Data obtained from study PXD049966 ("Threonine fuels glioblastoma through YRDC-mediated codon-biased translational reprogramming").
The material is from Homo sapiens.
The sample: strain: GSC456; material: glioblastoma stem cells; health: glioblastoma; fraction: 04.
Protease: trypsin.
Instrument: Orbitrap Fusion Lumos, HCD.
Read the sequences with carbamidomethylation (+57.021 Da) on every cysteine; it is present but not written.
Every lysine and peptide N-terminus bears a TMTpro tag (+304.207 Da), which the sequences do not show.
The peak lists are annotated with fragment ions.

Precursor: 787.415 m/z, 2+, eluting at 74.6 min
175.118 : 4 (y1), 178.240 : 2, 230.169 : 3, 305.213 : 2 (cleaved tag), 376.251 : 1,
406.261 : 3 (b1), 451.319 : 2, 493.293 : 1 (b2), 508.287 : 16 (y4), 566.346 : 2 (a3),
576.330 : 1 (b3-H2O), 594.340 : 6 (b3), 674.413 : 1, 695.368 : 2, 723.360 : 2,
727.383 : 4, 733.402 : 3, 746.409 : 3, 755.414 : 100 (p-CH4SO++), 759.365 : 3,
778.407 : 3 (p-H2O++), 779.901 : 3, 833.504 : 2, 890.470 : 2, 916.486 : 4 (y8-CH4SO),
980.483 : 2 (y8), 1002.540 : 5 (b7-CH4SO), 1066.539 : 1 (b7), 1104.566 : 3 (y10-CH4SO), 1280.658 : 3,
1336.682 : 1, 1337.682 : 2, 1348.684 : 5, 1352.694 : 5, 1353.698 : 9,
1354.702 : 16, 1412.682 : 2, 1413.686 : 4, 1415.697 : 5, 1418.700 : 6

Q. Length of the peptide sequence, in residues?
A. Peptide length = 11 residues.

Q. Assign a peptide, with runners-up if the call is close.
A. TSTPM(ox)IDSFVR
Confidence: 0.98
Other candidates: -

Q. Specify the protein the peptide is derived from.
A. Ubiquitin carboxyl-terminal hydrolase 10 (USP10, Q14694), residues 457 to 467.